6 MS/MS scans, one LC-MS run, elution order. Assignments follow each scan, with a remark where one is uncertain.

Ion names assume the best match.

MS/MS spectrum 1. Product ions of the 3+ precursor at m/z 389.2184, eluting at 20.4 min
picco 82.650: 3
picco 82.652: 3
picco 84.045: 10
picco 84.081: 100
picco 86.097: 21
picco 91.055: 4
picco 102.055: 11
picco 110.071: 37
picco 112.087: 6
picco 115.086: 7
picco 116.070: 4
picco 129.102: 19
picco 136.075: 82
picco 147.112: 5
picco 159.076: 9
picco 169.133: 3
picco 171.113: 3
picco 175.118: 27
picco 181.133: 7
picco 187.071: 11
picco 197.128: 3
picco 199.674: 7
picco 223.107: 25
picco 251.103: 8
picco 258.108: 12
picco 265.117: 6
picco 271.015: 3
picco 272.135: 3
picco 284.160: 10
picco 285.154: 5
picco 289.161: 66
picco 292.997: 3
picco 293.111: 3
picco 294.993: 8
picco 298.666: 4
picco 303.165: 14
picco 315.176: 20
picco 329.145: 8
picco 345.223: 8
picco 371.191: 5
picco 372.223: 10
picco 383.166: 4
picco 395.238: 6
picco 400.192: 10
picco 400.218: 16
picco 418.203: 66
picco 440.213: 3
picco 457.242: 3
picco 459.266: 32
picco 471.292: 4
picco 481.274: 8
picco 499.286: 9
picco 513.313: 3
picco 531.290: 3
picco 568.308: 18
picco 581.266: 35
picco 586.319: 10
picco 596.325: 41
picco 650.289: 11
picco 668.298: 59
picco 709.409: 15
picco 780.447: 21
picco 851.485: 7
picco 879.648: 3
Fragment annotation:
- 84.08: imm. K-NH3
- 86.10: imm. L/I
- 110.07: imm. H
- 112.09: imm. R-NH3
- 175.12: y1
- 258.11: int. DAA
- 285.15: int. NAV
- 298.67: y5 2+
- 329.15: int. DAAA
- 345.22: y3
- 440.21: b5-NH3
- 457.24: b5
- 459.27: y4
- 596.33: y5
- 709.41: y6
- 780.45: y7
- 851.49: y8
Best hit: KDAAAIHNAVR (near certain)
Mods: none
Precursor mass error: -2.6 ppm
Explained intensity: 35%
Neutral mass: 1164.633 Da
Order taken from the database: K1-A3, A9-V10
Apparently also in the isolation window: KSSPVSYEGGR, charge 3, m/z 389.53; its peaks: y3 289.16, b3 303.17, b4 400.22, y4 418.20, b5 499.29, y5 581.27, b6 586.32, y6 668.30

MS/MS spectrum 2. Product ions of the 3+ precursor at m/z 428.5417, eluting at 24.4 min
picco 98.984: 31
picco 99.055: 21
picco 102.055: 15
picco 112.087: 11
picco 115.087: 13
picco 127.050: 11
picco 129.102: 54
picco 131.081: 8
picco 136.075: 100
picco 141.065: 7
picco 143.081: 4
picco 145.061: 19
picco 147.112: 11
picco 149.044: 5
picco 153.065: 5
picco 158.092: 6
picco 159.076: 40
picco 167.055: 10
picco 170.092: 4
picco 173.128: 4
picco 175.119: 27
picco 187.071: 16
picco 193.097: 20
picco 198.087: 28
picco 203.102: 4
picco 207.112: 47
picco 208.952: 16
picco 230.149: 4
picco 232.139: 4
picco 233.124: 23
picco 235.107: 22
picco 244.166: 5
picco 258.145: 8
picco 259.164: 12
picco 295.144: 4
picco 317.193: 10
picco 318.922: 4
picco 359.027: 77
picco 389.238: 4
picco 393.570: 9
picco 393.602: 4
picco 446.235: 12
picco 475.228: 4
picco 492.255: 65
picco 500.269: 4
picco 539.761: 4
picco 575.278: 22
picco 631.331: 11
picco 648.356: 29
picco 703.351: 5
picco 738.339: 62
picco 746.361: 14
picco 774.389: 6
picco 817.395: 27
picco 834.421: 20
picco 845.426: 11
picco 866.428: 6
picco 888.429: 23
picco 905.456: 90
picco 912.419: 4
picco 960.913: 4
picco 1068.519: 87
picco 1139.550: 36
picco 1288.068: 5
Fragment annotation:
- 112.09: imm. R-NH3
- 115.09: int. AA-CO
- 127.05: b2-H2O
- 131.08: int. SA-CO
- 136.08: imm. Y
- 141.07: int. SA-H2O
- 143.08: int. AA
- 145.06: b2
- 158.09: y1-NH3
- 159.08: int. SA
- 175.12: y1
- 187.07: int. AD
- 198.09: b3-H2O
- 207.11: int. AY-CO
- 232.14: y2
- 235.11: int. AY
- 475.23: y4-NH3
- 492.26: y4
- 631.33: y5-NH3
- 648.36: y5
- 746.36: y6-NH3
- 817.40: y7-NH3
- 834.42: y7
- 888.43: y8-NH3
- 905.46: y8
- 1068.52: y9
- 1139.55: y10
Best hit: GSAYAADRPYGR (near certain)
Mods: none
Precursor mass error: -1.7 ppm
Explained intensity: 60%
Neutral mass: 1282.603 Da
Order taken from the database: G1-S2, A6-D7, P9-Y10

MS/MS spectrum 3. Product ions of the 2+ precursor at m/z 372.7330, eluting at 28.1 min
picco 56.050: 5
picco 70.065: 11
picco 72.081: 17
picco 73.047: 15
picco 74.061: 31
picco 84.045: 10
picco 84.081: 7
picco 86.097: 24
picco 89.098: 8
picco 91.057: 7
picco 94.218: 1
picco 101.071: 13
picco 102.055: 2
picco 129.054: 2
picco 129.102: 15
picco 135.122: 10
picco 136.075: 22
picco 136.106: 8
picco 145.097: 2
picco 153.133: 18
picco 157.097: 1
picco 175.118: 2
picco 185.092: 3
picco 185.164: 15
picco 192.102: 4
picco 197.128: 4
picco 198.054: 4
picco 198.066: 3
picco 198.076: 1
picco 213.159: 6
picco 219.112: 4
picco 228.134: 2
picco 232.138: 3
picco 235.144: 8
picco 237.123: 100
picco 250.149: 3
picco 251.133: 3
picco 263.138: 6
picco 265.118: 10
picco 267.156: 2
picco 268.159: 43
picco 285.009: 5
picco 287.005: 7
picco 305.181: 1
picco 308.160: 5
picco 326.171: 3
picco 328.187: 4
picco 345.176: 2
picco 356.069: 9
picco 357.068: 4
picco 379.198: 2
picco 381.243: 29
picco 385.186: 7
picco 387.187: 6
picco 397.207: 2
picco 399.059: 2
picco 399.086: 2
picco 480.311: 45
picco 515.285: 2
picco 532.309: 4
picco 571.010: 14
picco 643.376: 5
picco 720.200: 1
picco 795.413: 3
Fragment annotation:
- 72.08: imm. V
- 84.08: imm. K-NH3
- 86.10: imm. L/I
- 129.10: y1-H2O
- 185.16: a2
- 213.16: b2
- 305.18: y3
- 515.29: y5-NH3
- 532.31: y5
Best hit: VINLASK (likely)
Neutral mass: 743.451 Da

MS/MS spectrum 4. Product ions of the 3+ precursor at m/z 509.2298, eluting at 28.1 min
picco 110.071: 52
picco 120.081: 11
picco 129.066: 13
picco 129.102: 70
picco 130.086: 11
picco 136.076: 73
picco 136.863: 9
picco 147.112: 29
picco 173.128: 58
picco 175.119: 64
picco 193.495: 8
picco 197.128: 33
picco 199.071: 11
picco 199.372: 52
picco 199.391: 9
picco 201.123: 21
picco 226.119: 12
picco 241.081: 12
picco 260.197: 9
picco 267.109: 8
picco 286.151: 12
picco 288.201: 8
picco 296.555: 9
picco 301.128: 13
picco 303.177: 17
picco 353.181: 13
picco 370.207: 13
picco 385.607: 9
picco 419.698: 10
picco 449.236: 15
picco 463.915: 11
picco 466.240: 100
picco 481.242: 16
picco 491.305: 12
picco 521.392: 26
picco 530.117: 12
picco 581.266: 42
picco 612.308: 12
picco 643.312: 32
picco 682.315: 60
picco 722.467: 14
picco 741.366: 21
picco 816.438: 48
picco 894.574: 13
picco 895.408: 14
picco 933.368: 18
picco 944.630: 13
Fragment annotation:
- 136.08: imm. Y
- 175.12: y1
- 286.15: y2-NH3
- 303.18: y2
- 353.18: b3-NH3
- 370.21: b3
- 466.24: y3
- 481.24: b4-H2O
- 581.27: y4
- 682.32: y5
Best hit: QLQEESETDYQR (near certain)
Mods: none
Precursor mass error: -1.1 ppm
Explained intensity: 36%
Neutral mass: 1524.668 Da
Order taken from the database: Q1-Q3, E4-E7

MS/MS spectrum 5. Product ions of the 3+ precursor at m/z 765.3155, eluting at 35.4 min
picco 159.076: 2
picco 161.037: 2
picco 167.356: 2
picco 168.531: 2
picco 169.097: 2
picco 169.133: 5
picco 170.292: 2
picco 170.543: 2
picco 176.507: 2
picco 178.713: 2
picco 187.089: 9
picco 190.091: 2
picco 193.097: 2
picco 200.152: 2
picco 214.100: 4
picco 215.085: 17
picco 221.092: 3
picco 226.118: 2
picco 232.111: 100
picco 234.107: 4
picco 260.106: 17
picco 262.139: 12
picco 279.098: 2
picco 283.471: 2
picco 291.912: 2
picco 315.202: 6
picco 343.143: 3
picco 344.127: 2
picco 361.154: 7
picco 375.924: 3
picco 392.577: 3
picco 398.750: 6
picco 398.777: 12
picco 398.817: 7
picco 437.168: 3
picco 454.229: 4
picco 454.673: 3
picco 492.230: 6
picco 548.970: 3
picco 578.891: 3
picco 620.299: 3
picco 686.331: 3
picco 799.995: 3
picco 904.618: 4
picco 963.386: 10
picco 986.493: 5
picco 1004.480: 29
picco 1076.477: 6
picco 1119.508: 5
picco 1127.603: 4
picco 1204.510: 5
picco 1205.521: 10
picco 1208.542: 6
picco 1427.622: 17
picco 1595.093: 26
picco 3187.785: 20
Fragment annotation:
- 159.08: int. TG
- 187.09: y3-H2O 2+
- 193.10: int. GY-CO
- 221.09: int. GY
- 232.11: a2
- 260.11: b2
- 262.14: y2
- 279.10: int. YD
- 343.14: b3-H2O
- 361.15: b3
- 437.17: int. TGYD
- 492.23: y4
- 1004.48: y8
- 1119.51: y9
Best hit: C[Carbamidomethyl]VTGYDGDGYSDC[Carbamidomethyl]RPVTEDK (very likely)
Mods: carbamidomethylation on C1 and carbamidomethylation on C13
Precursor mass error: -0.7 ppm
Explained intensity: 47%
Neutral mass: 2292.925 Da
Order taken from the database: C1-V2, G4-S11, C13-V16, T17-E18, D19-K20

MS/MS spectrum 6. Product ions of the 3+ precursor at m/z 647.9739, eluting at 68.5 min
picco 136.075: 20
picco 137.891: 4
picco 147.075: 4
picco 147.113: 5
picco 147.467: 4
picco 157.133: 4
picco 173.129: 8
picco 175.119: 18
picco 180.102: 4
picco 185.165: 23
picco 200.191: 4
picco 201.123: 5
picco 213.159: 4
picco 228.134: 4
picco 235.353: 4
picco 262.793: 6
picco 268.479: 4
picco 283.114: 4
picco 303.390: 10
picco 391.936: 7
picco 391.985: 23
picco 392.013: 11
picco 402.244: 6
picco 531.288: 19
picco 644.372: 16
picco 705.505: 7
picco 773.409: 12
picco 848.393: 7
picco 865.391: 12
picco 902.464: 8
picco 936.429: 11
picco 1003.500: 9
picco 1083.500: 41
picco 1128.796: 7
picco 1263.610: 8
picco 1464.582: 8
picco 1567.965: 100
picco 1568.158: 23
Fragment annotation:
- 175.12: y1
- 402.24: y3
- 531.29: y4
- 644.37: y5
- 773.41: y6
- 902.46: y7
- 1003.50: y8
Best hit: FDTVLM[Oxidation]DTTEELEQVR (very likely)
Mods: oxidation on M6
Precursor mass error: -2.0 ppm
Explained intensity: 18%
Neutral mass: 1940.900 Da
Order taken from the database: F1-T8, Q14-V15

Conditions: Organism: Schistosoma mansoni. Protein cleavage by trypsin. The mass spectrometer was Q Exactive HF.